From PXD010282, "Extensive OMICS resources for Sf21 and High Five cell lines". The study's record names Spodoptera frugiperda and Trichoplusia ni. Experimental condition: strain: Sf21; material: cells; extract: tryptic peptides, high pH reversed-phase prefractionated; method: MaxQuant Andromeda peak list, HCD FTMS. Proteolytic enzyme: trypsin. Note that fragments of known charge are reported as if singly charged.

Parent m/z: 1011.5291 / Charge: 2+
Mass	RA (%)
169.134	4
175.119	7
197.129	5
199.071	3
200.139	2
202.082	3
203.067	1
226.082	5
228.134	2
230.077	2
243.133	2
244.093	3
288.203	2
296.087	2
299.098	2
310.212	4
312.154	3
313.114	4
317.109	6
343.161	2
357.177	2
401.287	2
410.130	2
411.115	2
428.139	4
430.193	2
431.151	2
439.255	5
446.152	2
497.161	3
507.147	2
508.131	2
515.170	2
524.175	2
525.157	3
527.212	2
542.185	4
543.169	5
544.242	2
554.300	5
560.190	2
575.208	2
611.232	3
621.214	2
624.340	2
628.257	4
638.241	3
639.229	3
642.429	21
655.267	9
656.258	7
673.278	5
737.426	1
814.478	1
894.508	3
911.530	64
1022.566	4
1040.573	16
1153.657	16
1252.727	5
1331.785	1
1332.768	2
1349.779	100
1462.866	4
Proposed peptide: ENSDNLPVLEPGDQLLIR (almost certain, 99%)
Modified residues: none
Molecular formula: C87H144N24O31
Error: +0.4 ppm
Matched intensity: 86%
Cleavages seen: 13 of 17
Observed mass: 2021.044 Da
Residues the ladder does not order: E1-N2, S3-D4, G12-D13, Q14-L15
Explained peaks: y12 = 1349.779, y8 = 911.530, y5 = 642.429, y10 = 1153.657, y9 = 1040.573, b6-H2O = 655.267, y1 = 175.119, b6-NH3 = 656.258, int. NSD = 317.109, int. PV = 197.129, int. PVLE = 439.255, y11 = 1252.727, b5-NH3 = 543.169, b2-H2O = 226.082, b6 = 673.278, int. PV-CO = 169.134, int. LPV = 310.212, b4-H2O = 428.139, y9-H2O = 1022.566, y13 = 1462.866, b3-H2O = 313.114, b5-H2O = 542.185, y8-NH3 = 894.508, int. NS = 202.082, b2 = 244.093, int. SDNL = 430.193, int. NL = 228.134, int. DN = 230.077, int. NSD-H2O = 299.098, y2 = 288.203, int. LE = 243.133, y3 = 401.287, int. NSDN = 431.151, b5 = 560.190, int. DNL = 343.161, int. PGDQLL = 624.340, int. DQL = 357.177, int. NL-CO = 200.139, b4 = 446.152, int. SD = 203.067, y7 = 814.478